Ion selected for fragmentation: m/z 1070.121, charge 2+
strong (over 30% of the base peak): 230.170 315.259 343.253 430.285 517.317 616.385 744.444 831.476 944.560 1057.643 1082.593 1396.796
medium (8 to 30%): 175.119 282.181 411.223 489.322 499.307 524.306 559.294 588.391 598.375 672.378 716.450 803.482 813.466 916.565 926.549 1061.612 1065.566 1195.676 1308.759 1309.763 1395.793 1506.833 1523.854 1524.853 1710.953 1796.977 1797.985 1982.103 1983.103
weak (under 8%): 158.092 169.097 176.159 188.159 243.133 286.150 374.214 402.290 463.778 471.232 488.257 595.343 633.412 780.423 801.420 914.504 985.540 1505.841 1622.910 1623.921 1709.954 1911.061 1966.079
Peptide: (tmt)-ISSVQSIIPALELANAQR
Confidence: 0.99
Alternatives: none close
Modified residues: a TMT 6/10/11-plex tag on the N-terminus
Elemental formula: C91[13C]4H164N25[15N]O29
Monoisotopic mass: 2138.2262 Da
Share of listed intensity explained: 93%
Backbone bonds with an ion: 16 of 17
Source protein: Heat shock protein 60A (Hsp60A, O02649)
Ion assignments: 158.09 y1-NH3, 169.10 internal PA, 175.12 y1, 230.17 whole tag, 243.13 internal LE, 282.18 internal IPA, 286.15 y2-NH3, 315.26 a1, 343.25 b1, 374.21 y3, 402.29 a2, 411.22 internal PALE, 430.29 b2, 471.23 y4-NH3, 488.26 y4, 489.32 a3, 499.31 b3-H2O, 517.32 b3, 524.31 internal PALEL, 559.29 y5, 588.39 a4, 595.34 internal PALELA, 598.38 b4-H2O, 616.39 b4, 672.38 y6, 716.45 a5, 744.44 b5, 801.42 y7, 803.48 a6, 813.47 b6-H2O, 831.48 b6, 914.50 y8, 916.57 a7, 926.55 b7-H2O, 944.56 b7, 985.54 y9, 1057.64 b8, 1061.61 p-NH3^2, 1065.57 y10-NH3, 1082.59 y10, 1195.68 y11, 1308.76 y12, 1395.79 y13, 1396.80 y13+i, 1505.84 y14-H2O, 1506.83 y14-NH3, 1523.85 y14, 1524.85 y14+i, 1622.91 y15, 1623.92 y15+i, 1709.95 y16, 1710.95 y16+i, 1796.98 y17, 1797.99 y17+i

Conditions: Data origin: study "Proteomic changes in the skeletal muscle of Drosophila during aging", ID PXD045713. The sample was taken from Drosophila melanogaster. Experimental condition: run type: fraction series; strain: w1118; material: thorax (skeletal muscle), male; mixed conditions: age 1 week and 8 weeks; fraction: 10. Protease for the digest: trypsin. Acquired on Orbitrap Fusion with HCD.